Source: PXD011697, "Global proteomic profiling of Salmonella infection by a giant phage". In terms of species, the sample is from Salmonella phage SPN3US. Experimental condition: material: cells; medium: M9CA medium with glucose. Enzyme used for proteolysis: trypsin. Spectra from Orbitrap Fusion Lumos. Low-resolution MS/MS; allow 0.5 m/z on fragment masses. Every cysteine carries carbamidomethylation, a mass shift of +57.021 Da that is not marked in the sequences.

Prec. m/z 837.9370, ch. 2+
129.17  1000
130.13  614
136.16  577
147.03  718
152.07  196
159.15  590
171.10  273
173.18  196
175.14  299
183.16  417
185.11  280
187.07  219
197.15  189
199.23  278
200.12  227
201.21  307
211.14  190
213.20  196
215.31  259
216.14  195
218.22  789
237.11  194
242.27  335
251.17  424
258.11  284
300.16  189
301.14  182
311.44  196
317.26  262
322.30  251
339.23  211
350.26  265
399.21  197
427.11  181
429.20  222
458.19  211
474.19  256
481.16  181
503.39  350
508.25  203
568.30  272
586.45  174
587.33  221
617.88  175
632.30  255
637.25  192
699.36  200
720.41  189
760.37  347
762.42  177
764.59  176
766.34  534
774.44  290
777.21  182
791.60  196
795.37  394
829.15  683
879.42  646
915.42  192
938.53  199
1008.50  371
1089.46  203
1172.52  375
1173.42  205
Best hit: KLNTEETVQEWVAK
How sure: very strong, 99%
Mods: none; Formula: C74H119N19O25; Share of listed intensity explained: 38%; Bond coverage: 8 of 13; Neutral mass: 1673.859 Da; Order taken from the database: K1-L2, N3-E5, E6-V8
Labelled peaks:
y1: 147.03
y2: 218.22
y3: 317.26
y4: 503.39
y5: 632.30
y6: 760.37
y9: 1089.46
b2: 242.27
b5: 586.45
b8: 915.42
b10: 1172.52
y1-H2O: 129.17
y3-NH3: 300.16
b3-NH3: 339.23
b5-H2O: 568.30
a4: 429.20
p-H2O++: 829.15
imm W: 159.15
b10 13C: 1173.42